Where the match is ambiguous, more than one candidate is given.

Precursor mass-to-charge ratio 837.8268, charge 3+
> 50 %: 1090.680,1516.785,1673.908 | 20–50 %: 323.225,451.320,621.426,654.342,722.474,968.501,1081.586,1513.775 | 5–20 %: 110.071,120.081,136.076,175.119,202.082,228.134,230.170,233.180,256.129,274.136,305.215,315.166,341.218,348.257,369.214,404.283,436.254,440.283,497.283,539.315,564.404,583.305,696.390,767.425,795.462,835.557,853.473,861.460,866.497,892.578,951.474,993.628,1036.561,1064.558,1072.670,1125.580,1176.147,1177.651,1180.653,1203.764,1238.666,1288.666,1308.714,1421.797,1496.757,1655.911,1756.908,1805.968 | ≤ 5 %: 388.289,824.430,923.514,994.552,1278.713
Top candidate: (+304.21)-SNLAYDIVQLPTGLTGIK(+304.21)
Certainty: near certain, 99%
Formula: C102[13C]14H193N23[15N]4O33
Calculated mass: 2510.4605 Da
Mass error: -0.8 ppm
Share of listed intensity explained: 43%
Organism: Rattus norvegicus
Residues the ladder does not order: S1-Y5
Assignments: y1+ +K(+304.21) (451.320) | y2+ +I (564.404) | y3+ +G (621.426) | y4+ +T (722.474) | y5+ +L (835.557) | y6+ +G (892.578) | y7+ +T (993.628) | y8+ +P (1090.680) | y9+ +L (1203.764) | b5+ (853.473) | b6+ +D (968.501) | b7+ +I (1081.586) | b8+ +V (1180.653) | b9+ +Q (1308.714) | b10+ +L (1421.797) | y8-H2O+ (1072.670) | b6-NH3+ (951.474) | b7-NH3+ (1064.558) | internal PTG (256.129) | internal IVQ (341.218) | internal LPTG (369.214) | immonium Y (136.076) | cleaved tag (305.215)

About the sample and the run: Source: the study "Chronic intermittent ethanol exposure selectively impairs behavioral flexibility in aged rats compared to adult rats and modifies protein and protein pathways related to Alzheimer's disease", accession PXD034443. The sample derives from Rattus norvegicus. Sample conditions: material: hippocampus; time: aged (70 weeks old at start); tmt mix: ethanol gavage and water gavage rats; fraction: 16. enzyme=trypsin. Mass spectrometer: Q Exactive HF.